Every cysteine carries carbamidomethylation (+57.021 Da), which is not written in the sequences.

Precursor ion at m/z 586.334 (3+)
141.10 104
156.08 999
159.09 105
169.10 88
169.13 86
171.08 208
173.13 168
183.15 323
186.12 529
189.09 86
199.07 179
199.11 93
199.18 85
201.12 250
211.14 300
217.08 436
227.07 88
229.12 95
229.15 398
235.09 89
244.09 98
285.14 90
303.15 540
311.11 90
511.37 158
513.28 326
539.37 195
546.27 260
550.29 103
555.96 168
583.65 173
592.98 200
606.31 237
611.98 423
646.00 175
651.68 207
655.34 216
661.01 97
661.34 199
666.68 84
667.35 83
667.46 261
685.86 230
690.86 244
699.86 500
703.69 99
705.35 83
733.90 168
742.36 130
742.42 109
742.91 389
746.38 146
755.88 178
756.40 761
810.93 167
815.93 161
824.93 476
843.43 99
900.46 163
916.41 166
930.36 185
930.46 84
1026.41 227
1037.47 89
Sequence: IIRGVKYNQATPIFH [0.90]
PTMs: none; Elemental formula: C82H129N23O20; Calculated mass: 1755.9784 Da; Bond coverage: 5 of 14; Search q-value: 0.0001; Measured neutral mass: 1755.980 Da; Order taken from the database: I1-V5, Y7-T11, P12-I13
Assignments:
141.10 104 none
156.08 999 y1
159.09 105 none
169.10 88 none
169.13 86 none
171.08 208 none
173.13 168 none
183.15 323 none
186.12 529 none
189.09 86 none
199.07 179 none
199.11 93 none
199.18 85 a2
201.12 250 none
211.14 300 none
217.08 436 none
227.07 88 none
229.12 95 none
229.15 398 none
235.09 89 none
244.09 98 none
285.14 90 y2-H2O
303.15 540 y2
311.11 90 none
511.37 158 a5
513.28 326 y4
539.37 195 b5
546.27 260 none
550.29 103 none
555.96 168 none
583.65 173 none
592.98 200 none
606.31 237 none
611.98 423 none
646.00 175 none
651.68 207 none
655.34 216 none
661.01 97 none
661.34 199 none
666.68 84 none
667.35 83 y6-H2O
667.46 261 b6
685.86 230 none
690.86 244 none
699.86 500 none
703.69 99 none
705.35 83 none
733.90 168 none
742.36 130 none
742.42 109 none
742.91 389 none
746.38 146 none
755.88 178 none
756.40 761 none
810.93 167 none
815.93 161 none
824.93 476 none
843.43 99 none
900.46 163 none
916.41 166 none
930.36 185 none
930.46 84 none
1026.41 227 none
1037.47 89 none

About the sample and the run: MHC-II (I-Ab) complexes were immunoprecipitated with Y-3P antibody, acid-eluted and cleaned by SCX and C18 solid-phase extraction. Bacterial pellets were lysed in SDC and digested with Lys-C/trypsin. Nano-LC C18 reversed phase with positive-mode HCD DDA on a Q Exactive. Take into account that no protease digestion was applied to these peptides. Instrument of acquisition: Q Exactive.